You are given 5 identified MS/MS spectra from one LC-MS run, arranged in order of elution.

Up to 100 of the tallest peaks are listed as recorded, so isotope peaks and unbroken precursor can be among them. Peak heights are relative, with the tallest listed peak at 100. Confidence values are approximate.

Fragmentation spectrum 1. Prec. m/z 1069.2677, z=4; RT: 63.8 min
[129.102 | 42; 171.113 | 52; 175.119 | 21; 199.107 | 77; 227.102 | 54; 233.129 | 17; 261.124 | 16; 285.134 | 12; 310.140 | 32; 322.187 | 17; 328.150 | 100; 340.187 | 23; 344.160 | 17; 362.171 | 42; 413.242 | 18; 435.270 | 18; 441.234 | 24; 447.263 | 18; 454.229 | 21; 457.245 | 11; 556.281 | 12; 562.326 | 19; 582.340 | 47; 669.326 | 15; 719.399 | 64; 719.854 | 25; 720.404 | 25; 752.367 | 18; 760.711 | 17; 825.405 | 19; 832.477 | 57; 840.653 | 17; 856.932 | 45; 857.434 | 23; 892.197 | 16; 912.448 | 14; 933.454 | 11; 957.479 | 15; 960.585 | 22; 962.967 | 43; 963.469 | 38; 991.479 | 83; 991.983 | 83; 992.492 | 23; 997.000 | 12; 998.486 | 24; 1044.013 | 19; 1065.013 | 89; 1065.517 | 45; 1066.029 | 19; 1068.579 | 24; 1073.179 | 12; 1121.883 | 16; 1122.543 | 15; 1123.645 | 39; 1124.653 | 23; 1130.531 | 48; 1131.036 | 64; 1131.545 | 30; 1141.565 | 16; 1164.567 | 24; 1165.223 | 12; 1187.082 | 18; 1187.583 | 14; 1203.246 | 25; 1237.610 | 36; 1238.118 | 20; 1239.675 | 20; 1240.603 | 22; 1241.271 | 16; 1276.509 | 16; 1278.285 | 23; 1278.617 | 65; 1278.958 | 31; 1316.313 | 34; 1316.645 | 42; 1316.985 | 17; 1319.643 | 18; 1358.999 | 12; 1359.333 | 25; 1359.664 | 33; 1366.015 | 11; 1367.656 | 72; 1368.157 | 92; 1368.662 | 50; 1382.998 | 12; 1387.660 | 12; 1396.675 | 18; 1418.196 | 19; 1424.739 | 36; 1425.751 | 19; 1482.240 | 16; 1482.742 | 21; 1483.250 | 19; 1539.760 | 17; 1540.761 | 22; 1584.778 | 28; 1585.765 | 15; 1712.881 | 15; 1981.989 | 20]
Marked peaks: a2 171.113, y1 175.119, b2 199.107, int(PE) 227.102, int(PY-CO) 233.129, int(PY) 261.124, int(FH) 285.134, b3-H2O 310.140, y2 322.187, b3 328.150, int(PEL) 340.187, int(TPY-H2O) 344.160, int(TPY) 362.171, a4 413.242, y3 435.270, b4 441.234, int(PELN) 454.229, y8++ 562.326, y4 582.340, y5 719.399, b12++ 719.854, y5 isotope 720.404, y20+++ 825.405, y6 832.477, y13++ 856.932, y13++ isotope 857.434, y7 960.585, y15++ 962.967, y15++ isotope 963.469, y16++ 991.479, y16++ isotope 991.983, y16++ 2nd isotope 992.492, b17-H2O++ 998.486, y17++ 1065.013, y17++ isotope 1065.517, y8 1123.645, y8 isotope 1124.653, y18++ 1130.531, y18++ isotope 1131.036, y18++ 2nd isotope 1131.545, y19++ 1187.082, y19++ isotope 1187.583, y20++ 1237.610, y20++ isotope 1238.118, y31+++ 1278.285, y31+++ isotope 1278.617, y31+++ 2nd isotope 1278.958, y33+++ 1358.999, y33+++ isotope 1359.333, y33+++ 2nd isotope 1359.664, y22++ 1367.656, y22++ isotope 1368.157, y22++ 2nd isotope 1368.662, y23++ 1418.196, y11 1424.739, y11 isotope 1425.751, y24++ 1482.240, y24++ isotope 1482.742, y24++ 2nd isotope 1483.250, b13 1539.760, b13 isotope 1540.761, y12 1584.778, y13 1712.881, y16 1981.989
Leading candidate: TPELNLDQFHDKTPYTIMFGPDKC(+57.02)GEDYKLHFIFR picked at isotope +1
Probability correct: 90%
Chemical formula: C196H286N48O56S2
Explained intensity: 78%
Bonds covered: 23 of 34
Species: Homo sapiens
Precursor neutral mass: 4273.042 Da (M+1 peak)
Order not shown by the fragments: T1-P2, N5-D11, P14-Y15, P21-D22, G25-D27

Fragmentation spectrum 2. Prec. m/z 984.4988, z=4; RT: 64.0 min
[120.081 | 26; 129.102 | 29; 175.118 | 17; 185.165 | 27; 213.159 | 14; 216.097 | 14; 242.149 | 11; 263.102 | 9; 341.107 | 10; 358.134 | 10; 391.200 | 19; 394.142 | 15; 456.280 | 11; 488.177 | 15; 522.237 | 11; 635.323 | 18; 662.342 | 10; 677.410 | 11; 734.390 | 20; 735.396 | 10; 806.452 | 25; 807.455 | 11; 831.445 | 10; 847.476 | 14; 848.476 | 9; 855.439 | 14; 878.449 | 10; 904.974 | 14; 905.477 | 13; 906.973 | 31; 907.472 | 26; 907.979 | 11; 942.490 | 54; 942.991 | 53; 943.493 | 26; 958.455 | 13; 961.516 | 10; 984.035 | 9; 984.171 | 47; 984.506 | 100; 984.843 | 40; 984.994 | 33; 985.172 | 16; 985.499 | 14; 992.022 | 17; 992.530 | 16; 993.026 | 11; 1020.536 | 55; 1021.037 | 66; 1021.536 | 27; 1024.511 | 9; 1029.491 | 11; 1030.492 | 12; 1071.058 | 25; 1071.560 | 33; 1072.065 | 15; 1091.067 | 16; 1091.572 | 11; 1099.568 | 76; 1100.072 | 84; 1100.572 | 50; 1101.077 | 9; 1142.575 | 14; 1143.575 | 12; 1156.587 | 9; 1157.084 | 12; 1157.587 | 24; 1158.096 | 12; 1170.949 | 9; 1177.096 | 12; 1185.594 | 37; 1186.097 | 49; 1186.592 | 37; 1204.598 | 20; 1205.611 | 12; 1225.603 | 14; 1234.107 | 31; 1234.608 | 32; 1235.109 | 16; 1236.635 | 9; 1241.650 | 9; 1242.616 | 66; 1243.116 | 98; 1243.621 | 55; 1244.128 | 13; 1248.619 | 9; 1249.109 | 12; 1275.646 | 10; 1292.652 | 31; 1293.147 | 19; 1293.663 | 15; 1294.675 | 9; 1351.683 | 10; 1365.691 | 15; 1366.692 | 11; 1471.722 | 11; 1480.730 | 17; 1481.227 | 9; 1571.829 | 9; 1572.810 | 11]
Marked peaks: imm(F) 120.081, y1 175.118, a2 185.165, b2 213.159, int(GTG) 216.097, int(IQ) 242.149, int(DF) 263.102, int(QGGD) 358.134, int(KDF) 391.200, int(DFM) 394.142, b4 456.280, int(KDFM) 522.237, y5 677.410, b6 734.390, b6 isotope 735.396, y6 806.452, y6 isotope 807.455, b7 847.476, b7 isotope 848.476, y15++ 906.973, y15++ isotope 907.472, y15++ 2nd isotope 907.979, y16++ 942.490, y16++ isotope 942.991, y16++ 2nd isotope 943.493, y17++ 992.022, y17++ isotope 992.530, y17++ 2nd isotope 993.026, y18++ 1020.536, y18++ isotope 1021.037, y18++ 2nd isotope 1021.536, y19++ 1071.058, y19++ isotope 1071.560, y19++ 2nd isotope 1072.065, y20-NH3++ 1091.067, y20-NH3++ isotope 1091.572, y20++ 1099.568, y20++ isotope 1100.072, y20++ 2nd isotope 1100.572, y20++ 3rd isotope 1101.077, y22-NH3++ 1177.096, y22++ 1185.594, y22++ isotope 1186.097, y22++ 2nd isotope 1186.592, b11 1204.598, b11 isotope 1205.611, b24-H2O++ 1234.107, b24-H2O++ isotope 1234.608, b24-H2O++ 2nd isotope 1235.109, y10 1236.635, y23++ 1242.616, y23++ isotope 1243.116, y23++ 2nd isotope 1243.621, y23++ 3rd isotope 1244.128, b12 1351.683, y25++ 1365.691, b28++ 1471.722
Leading candidate: VIKDFMIQGGDFVNGDGTGVASIYRGPFADENFKLR picked at isotope +1
Probability correct: 90%
Chemical formula: C177H269N47O53S
Explained intensity: 67%
Bonds covered: 19 of 35
Species: Homo sapiens
Precursor neutral mass: 3933.966 Da (M+1 peak)
Order not shown by the fragments: V1-I2, K3-D4, F5-M6, Q8-D11, G15-D16, S22-G26, P27-F28, A29-D30, N32-L35

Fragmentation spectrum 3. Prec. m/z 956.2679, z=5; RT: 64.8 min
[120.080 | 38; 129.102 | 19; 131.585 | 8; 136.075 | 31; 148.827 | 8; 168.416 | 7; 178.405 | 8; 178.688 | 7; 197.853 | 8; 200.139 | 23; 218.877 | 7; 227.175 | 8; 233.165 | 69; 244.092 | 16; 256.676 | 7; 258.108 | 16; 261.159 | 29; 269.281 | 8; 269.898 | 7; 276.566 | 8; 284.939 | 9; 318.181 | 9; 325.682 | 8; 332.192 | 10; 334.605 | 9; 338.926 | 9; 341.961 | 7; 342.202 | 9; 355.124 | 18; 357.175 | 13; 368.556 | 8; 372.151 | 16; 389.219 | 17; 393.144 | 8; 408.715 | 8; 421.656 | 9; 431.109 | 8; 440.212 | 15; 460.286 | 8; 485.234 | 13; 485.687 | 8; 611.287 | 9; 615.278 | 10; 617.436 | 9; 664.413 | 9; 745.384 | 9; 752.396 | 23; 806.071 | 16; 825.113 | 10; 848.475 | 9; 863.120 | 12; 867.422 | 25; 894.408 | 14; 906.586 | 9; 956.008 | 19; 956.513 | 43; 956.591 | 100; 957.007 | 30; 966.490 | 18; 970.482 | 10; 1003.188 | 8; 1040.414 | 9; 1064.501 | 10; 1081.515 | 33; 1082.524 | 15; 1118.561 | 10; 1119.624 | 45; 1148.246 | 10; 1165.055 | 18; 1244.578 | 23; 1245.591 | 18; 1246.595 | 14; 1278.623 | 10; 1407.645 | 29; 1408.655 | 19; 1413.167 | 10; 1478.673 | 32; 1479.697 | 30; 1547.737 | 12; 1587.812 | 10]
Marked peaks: imm(F) 120.080, y1-H2O 129.102, imm(Y) 136.075, y2-H2O 200.139, int(LI) 227.175, a2 233.165, int(EN) 244.092, int(QE) 258.108, b2 261.159, int(IFG) 318.181, y3 332.192, int(DLI) 342.202, int(ENI) 357.175, int(QEN) 372.151, b3 389.219, y4 460.286, int(IQEN) 485.234, b5-NH3 615.278, b6 745.384, y6 752.396, y22+++ 863.120, y7 867.422, y8 966.490, y9-NH3 1064.501, y9 1081.515, y9 isotope 1082.524, y10 1244.578, y10 isotope 1245.591, y10 2nd isotope 1246.595, y11 1407.645, y11 isotope 1408.655, y12 1478.673, y27++ 1587.812
Leading candidate: FIQENIFGIC(+57.02)PHM(+15.99)TEDNKDLIQGKDLLIAYYDVDYEKNAK
Probability correct: 90%
Chemical formula: C214H326N52O68S2
Explained intensity: 50%
Bonds covered: 14 of 39
Species: Homo sapiens
Precursor neutral mass: 4776.303 Da
Order not shown by the fragments: F1-I2, E4-I6, F7-M13, T14-K18, D19-I28, Y35-E36, N38-K40

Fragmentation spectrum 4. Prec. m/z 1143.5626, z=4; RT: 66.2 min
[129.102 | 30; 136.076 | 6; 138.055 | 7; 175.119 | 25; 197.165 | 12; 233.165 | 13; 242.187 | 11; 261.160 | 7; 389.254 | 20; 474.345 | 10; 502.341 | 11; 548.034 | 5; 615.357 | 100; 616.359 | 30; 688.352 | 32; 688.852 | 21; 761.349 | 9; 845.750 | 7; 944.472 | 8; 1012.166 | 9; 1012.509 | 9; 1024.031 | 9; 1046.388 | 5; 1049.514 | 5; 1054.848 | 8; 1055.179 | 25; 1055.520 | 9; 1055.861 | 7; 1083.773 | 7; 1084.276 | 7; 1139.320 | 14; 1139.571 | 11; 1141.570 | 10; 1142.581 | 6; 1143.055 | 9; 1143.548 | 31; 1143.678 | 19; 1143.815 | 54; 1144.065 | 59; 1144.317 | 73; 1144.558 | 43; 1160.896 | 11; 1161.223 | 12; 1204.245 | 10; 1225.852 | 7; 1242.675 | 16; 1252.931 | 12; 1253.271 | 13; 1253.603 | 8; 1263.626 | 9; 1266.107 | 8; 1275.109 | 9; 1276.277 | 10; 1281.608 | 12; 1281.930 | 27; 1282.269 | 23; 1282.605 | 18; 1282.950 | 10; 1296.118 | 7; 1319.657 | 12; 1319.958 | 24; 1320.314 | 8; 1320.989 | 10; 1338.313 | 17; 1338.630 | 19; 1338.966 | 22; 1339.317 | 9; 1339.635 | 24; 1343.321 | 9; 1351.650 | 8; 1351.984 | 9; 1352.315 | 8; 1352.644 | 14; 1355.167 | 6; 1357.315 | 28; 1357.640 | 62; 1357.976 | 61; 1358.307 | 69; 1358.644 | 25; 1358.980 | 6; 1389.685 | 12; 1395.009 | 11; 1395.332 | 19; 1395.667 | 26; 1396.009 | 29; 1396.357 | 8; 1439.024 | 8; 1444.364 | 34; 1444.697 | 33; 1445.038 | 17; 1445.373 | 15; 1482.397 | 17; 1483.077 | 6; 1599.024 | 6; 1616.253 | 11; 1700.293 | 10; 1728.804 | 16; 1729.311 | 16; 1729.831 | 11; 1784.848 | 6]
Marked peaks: y1 175.119, b2 242.187, b3 389.254, a4 474.345, b4 502.341, y5 615.357, y5 isotope 616.359, y11++ 688.352, y11++ isotope 688.852, y26+++ 1054.848, y26+++ isotope 1055.179, y26+++ 2nd isotope 1055.520, y26+++ 3rd isotope 1055.861, prec-NH3++++ 1139.320, prec-NH3++++ isotope 1139.571, y32+++ 1281.608, b34+++ 1319.657, y34+++ 1338.313, b23++ 1355.167, y35+++ 1357.315, y35+++ isotope 1357.640, y35+++ 2nd isotope 1357.976, y35+++ 3rd isotope 1358.307, y36+++ 1395.009, y36+++ isotope 1395.332, y36+++ 2nd isotope 1395.667, y36+++ 3rd isotope 1396.009
Leading candidate: KLFIGGLSFETTDESLRSHFEQWGTLTDC(+57.02)VVMRDPNTKR
Probability correct: 90%
Chemical formula: C200H312N56O63S2
Explained intensity: 39%
Bonds covered: 10 of 38
Precursor neutral mass: 4570.221 Da
Order not shown by the fragments: K1-L2, G6-L7, S8-D13, E14-W23, G24-D28, C29-D34, P35-K38

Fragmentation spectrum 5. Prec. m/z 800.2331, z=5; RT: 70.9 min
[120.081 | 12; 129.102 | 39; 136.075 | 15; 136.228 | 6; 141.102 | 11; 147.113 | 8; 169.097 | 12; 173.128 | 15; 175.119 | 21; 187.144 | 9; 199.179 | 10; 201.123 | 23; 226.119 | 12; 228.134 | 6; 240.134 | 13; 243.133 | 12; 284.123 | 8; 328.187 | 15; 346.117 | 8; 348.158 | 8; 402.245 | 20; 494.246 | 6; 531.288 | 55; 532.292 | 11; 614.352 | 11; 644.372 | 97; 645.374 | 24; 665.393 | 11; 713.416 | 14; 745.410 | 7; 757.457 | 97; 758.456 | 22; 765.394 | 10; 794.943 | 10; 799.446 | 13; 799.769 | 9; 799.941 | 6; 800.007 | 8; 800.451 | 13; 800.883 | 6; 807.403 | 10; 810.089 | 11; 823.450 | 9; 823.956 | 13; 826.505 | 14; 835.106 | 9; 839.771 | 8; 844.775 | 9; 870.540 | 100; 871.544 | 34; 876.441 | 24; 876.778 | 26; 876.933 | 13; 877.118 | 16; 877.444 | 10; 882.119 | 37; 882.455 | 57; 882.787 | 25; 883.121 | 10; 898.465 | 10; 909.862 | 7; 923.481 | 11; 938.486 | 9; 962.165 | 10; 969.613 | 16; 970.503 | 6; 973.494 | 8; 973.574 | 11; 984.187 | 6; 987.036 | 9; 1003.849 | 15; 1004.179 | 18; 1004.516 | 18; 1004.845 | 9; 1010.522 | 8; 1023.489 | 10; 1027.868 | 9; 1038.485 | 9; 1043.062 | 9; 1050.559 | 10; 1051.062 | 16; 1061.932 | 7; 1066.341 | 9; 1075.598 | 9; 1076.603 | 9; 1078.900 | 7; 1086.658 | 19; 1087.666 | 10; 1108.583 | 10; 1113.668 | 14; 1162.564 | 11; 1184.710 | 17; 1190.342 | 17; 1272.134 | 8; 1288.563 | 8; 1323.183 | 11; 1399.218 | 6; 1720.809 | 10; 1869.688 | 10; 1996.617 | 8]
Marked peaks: imm(F) 120.081, int(PA-CO) 141.102, int(PA) 169.097, a2 173.128, y1 175.119, b2 201.123, int(NL) 228.134, int(PAA) 240.134, int(LE) 243.133, int(GPE) 284.123, int(DVL) 328.187, int(C(+57.02)AN) 346.117, y3 402.245, y4 531.288, y4 isotope 532.292, b6 614.352, y5 644.372, y5 isotope 645.374, b12++ 665.393, b7 713.416, b13++ 745.410, y6 757.457, y6 isotope 758.456, b14++ 794.943, b15++ 823.450, b15++ isotope 823.956, b8 826.505, y7 870.540, y7 isotope 871.544, b24+++ 882.119, b24+++ isotope 882.455, b24+++ 2nd isotope 882.787, b24+++ 3rd isotope 883.121, y8 969.613, b9 973.574, b19++ 1050.559, b19++ isotope 1051.062, b10 1086.658, b10 isotope 1087.666, y10 1113.668, y11 1184.710
Leading candidate: SLLGKDVLFLKDC(+57.02)VGPEVEKAC(+57.02)ANPAAGSVILLENLR picked at isotope +1
Probability correct: 85%
Chemical formula: C176H295N47O54S2
Explained intensity: 60%
Bonds covered: 21 of 36
Species: Homo sapiens
Precursor neutral mass: 3996.129 Da (M+1 peak)
Order not shown by the fragments: S1-L2, L3-D6, K11-D12, P16-E19, K20-N24, P25-A26, G28-S29, N35-L36

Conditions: Organism(s): Homo sapiens. Sample conditions: clinical group: histologically normal; time: fetal; material: ovary; extract: basic reversed-phase peptide fractionation; method: basic reversed-phase fractionation, LTQ Orbitrap Elite; fraction: 02. Digestion protease: trypsin. Fragmentation = HCD.